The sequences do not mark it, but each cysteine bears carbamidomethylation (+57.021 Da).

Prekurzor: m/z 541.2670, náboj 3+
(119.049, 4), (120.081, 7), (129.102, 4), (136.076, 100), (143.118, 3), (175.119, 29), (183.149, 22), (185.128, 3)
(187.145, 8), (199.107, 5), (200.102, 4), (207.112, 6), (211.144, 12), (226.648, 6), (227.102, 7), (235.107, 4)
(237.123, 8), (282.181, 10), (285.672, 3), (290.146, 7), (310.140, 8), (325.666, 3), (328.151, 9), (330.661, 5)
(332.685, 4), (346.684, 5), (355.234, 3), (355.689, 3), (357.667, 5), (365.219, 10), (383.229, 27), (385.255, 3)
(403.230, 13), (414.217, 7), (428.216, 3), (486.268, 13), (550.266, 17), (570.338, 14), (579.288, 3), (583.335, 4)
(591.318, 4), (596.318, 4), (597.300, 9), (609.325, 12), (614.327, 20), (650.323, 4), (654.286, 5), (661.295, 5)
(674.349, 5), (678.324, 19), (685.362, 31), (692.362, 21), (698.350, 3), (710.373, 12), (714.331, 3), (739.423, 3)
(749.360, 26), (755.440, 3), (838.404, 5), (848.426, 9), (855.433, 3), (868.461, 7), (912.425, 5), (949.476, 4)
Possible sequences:
1. PIATPETYAQM[Oxidation]LDR (high, 99%)
Formula: C70H112N18O24S | Calculated mass: 1620.7818 Da | Matched intensity: 77% | Cleavages seen: 11 of 13 | Protein match: Fructose-bisphosphate aldolase (fbaA, Q0RBA8) | Protein's organism: Frankia alni
Annotated peaks:
| m/z | ion |
|---|---|
| 136.076 | Imm-Y |
| 175.119 | y1 |
| 183.149 | a2 |
| 185.128 | int IA |
| 199.107 | int TP |
| 200.102 | int AQ |
| 207.112 | int YA-CO |
| 211.144 | b2 |
| 227.102 | int PE |
| 235.107 | int YA |
| 282.181 | b3 |
| 290.146 | y2 |
| 310.140 | int TPE-H2O |
| 328.151 | int TPE |
| 330.661 | y5-H2O++ |
| 355.234 | a4 |
| 365.219 | b4-H2O |
| 383.229 | b4 |
| 403.230 | y3 |
| 486.268 | y4-CH4SO |
| 550.266 | y4 |
| 591.318 | b6-H2O |
| 609.325 | b6 |
| 614.327 | y5-CH4SO |
| 661.295 | y5-NH3 |
| 678.324 | y5 |
| 685.362 | y6-CH4SO |
| 692.362 | b7-H2O |
| 710.373 | b7 |
| 749.360 | y6 |
| 848.426 | y7-CH4SO |
| 855.433 | b8-H2O |
| 912.425 | y7 |
| 949.476 | y8-CH4SO |

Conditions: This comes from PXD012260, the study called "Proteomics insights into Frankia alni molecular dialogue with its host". Sample: Frankia alni ACN14a. Sample conditions: strain: ACN14a. The protein sample was treated with trypsin for digestion. The instrument used was Q Exactive.